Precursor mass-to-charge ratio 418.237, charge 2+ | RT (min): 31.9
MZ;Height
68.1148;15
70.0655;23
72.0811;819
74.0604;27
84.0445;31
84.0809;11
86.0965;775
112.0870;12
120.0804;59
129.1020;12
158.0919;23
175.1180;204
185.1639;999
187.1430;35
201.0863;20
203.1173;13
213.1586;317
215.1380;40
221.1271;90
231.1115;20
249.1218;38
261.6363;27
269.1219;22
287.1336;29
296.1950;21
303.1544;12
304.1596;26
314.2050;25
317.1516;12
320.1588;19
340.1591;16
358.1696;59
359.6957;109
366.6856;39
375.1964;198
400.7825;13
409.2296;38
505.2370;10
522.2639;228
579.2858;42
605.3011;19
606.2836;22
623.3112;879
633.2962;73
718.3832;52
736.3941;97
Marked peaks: Imm-V at 72.0811, Imm-T at 74.0604, Imm-E-H2O at 84.0445, Imm-L/I at 86.0965, Imm-R-NH3 at 112.0870, Imm-F at 120.0804, y1-NH3+ at 158.0919, y1+ at 175.1180, a2+ at 185.1639, internal LT-CO at 187.1430, internal AE at 201.0863, b2+ at 213.1586, internal LT at 215.1380, internal TF-CO at 221.1271, internal TF-H2O at 231.1115, internal TF at 249.1218, y4++ at 261.6363, y2-NH3+ at 287.1336, b3-H2O+ at 296.1950, y5-H2O++ at 303.1544, y2+ at 304.1596, b3+ at 314.2050, internal TFA at 320.1588, y3-NH3+ at 358.1696, y6-H2O++ at 359.6957, y3+ at 375.1964, p-H2O++ at 409.2296, y4-NH3+ at 505.2370, y4+ at 522.2639, y5-H2O+ at 605.3011, y5-NH3+ at 606.2836, y5+ at 623.3112, y6-H2O+ at 718.3832, y6+ at 736.3941
Call: VLTFAER 99%
Calculated monoisotopic mass: 834.4600 Da
Share of listed intensity explained: 95%
Cleavages seen: 6 of 6
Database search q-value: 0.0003
Organism: Saccharomyces cerevisiae
Observed mass: 834.459 Da
Stretches of unproven order: none

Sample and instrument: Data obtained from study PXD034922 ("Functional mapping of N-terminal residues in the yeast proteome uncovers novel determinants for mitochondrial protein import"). The sample was prepared from Saccharomyces cerevisiae. Sample conditions: strain: BY4741; material: cells; genotype: NAT3-protein A tagged; treatment: bait Nat3p (NatB); extract: IgG affinity purification of translating ribosomes (sel-TRAP). The protease here was trypsin. MS/MS on Q Exactive, fragmentation by HCD.